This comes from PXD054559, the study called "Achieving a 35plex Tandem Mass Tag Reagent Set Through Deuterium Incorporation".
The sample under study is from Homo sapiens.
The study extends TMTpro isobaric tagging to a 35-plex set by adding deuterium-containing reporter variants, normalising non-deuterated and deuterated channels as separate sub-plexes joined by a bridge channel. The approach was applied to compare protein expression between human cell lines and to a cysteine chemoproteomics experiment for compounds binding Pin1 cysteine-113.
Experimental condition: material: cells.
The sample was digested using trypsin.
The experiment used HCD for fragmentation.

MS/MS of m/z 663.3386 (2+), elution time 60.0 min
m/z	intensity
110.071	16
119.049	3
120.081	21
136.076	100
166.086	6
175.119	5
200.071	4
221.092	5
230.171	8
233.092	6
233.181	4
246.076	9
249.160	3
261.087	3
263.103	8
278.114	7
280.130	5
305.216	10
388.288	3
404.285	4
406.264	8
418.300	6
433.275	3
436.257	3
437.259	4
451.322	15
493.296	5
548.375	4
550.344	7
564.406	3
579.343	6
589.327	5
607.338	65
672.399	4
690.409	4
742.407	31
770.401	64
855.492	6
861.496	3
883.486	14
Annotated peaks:
166.09	y1 +F
280.13	y2 +N
406.26	b1 +(tmtpro)-T
493.30	b2 +S
607.34	b3 +N
770.40	b4 +Y
883.49	b5 +I
263.10	y2-NH3
589.33	b3-H2O
579.34	a3
742.41	a4
855.49	a5
278.11	int. NY
120.08	immonium F
136.08	immonium Y
305.22	cleaved tag
Top candidate: (tmtpro)-TSNYIYNF
Match probability: 99%
Modifications: a TMTpro tag on the N-terminus
Share of listed intensity explained: 74%
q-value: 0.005
From protein: Diphthine--ammonia ligase (DPH6, Q7L8W6)
Species: Homo sapiens
Measured neutral mass: 1324.663 Da
Residues the ladder does not order: none